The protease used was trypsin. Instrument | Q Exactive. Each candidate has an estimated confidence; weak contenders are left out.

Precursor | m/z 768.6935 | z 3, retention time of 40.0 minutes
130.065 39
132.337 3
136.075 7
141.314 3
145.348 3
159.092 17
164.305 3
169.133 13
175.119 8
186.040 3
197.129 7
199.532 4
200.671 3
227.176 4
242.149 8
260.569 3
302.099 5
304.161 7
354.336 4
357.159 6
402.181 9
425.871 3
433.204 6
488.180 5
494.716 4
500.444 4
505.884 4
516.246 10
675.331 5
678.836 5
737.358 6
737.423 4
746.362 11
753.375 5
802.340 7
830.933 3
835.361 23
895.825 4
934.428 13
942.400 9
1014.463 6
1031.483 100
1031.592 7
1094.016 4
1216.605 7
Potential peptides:
* IQC[+57.0215]VDGEWTALPVC[+57.0215]IEEER 99%
Mods: carbamidomethylation on C3 and carbamidomethylation on C14
Calculated monoisotopic mass: 2303.0562 Da
Bonds covered: 10 of 18
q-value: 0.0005
Observed mass: 2303.059 Da
What each peak is: 175.119 y1, 304.161 y2, 433.204 y3, 675.331 y5, 835.361 y6, 934.428 y7, 1031.483 y8, 516.246 y8^2+, 242.149 b2, 402.181 b3, 802.340 b7, 1014.463 y8-17, 169.133 int(PV-28), 197.129 int(PV), 302.099 int(DGE), 357.159 int(PVC[+57.0215]), 488.180 int(DGEW), 159.092 Imm-W